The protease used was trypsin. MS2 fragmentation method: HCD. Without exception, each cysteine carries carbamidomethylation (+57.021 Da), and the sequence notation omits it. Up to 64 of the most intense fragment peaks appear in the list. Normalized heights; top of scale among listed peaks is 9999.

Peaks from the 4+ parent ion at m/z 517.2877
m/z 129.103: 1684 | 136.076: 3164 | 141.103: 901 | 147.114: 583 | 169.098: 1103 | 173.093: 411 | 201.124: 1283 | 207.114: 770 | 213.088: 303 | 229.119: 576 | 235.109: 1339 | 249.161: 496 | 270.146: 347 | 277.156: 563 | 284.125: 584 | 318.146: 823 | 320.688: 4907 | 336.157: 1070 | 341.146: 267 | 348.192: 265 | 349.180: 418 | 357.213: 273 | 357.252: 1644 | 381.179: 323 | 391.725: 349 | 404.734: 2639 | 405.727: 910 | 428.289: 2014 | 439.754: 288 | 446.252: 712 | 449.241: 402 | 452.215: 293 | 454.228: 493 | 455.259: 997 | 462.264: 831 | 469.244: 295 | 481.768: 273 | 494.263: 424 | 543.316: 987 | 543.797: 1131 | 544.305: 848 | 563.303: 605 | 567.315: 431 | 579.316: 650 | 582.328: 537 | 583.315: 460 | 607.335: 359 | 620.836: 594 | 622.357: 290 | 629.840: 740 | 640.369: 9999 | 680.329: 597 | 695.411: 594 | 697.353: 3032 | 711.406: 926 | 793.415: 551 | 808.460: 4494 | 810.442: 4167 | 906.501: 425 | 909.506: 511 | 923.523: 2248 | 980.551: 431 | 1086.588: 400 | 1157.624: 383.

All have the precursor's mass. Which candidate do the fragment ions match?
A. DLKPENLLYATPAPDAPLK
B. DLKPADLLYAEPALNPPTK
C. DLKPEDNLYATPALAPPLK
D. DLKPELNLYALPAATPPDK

Answer A: DLKPENLLYATPAPDAPLK. Matching the b and y ions to the spectrum gives 26 for A, 3 for B, 5 for C and 15 for D.

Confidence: very high
Interpreted peaks:
- y1-H2O, 129.10
- imm. Y, 136.08
- int PA-CO, 141.10
- y1, 147.11
- int PA, 169.10
- int AT, 173.09
- a2, 201.12
- int YA-CO, 207.11
- int PD, 213.09
- b2, 229.12
- int YA, 235.11
- int LY-CO, 249.16
- int ATP, 270.15
- int LY, 277.16
- int APD, 284.13
- int YAT-H2O, 318.15
- y6(2+), 320.69
- int YAT, 336.16
- int PEN, 341.15
- int LYA, 348.19
- b6(2+), 349.18
- b3, 357.21
- y3, 357.25
- int PAPD, 381.18
- y8(2+), 404.73
- b7(2+), 405.73
- y4, 428.29
- y9-H2O(2+), 446.25
- int LYAT, 449.24
- int PAPDA, 452.22
- int PENL, 454.23
- y9(2+), 455.26
- b8(2+), 462.26
- int KPEN, 469.24
- y10-H2O(2+), 481.77
- int PDAPL, 494.26
- y5, 543.32
- b9(2+), 543.80
- y11-H2O(2+), 563.30
- int PENLL, 567.32
- b10(2+), 579.32
- b5, 583.32
- b11-H2O(2+), 620.84
- y6-H2O, 622.36
- b11(2+), 629.84
- y6, 640.37
- b6-NH3, 680.33
- b6, 697.35
- y7, 711.41
- b7-NH3, 793.42
- y8, 808.46
- b7, 810.44
- b8-NH3, 906.50
- y9, 909.51
- b8, 923.52
- y10, 980.55
- b9, 1086.59
- b10, 1157.62